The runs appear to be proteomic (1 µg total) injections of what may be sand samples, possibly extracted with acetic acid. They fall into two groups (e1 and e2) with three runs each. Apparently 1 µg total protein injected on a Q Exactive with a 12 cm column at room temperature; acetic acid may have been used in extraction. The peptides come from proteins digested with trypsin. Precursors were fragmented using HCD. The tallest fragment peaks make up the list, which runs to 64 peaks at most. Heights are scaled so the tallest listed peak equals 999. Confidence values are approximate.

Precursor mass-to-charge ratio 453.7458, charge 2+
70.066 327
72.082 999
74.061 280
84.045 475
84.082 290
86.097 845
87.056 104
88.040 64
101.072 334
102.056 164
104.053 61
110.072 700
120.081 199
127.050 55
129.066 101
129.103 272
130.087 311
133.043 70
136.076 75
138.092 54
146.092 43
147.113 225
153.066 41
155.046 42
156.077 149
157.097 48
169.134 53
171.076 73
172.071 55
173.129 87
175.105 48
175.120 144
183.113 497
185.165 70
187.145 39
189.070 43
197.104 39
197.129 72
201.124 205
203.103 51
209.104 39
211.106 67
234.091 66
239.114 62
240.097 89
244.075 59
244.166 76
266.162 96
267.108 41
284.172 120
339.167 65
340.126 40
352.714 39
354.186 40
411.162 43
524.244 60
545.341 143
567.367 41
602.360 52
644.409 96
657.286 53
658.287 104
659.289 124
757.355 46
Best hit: ESGHLVHK
Chance of being right: 95%
Other candidates: none
Modified residues: none
Elemental formula: C39H63N13O12
Calculated mass: 905.4719 Da
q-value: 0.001
Order taken from the database: E1-H4
Peak identities:
72.082,V immonium
84.045,E-18 immonium
84.082,K-17 immonium
86.097,L/I immonium
102.056,a1
110.072,H immonium
129.103,y1-18
130.087,y1-17
147.113,y1
266.162,y2-18
284.172,y2
411.162,b4
524.244,b5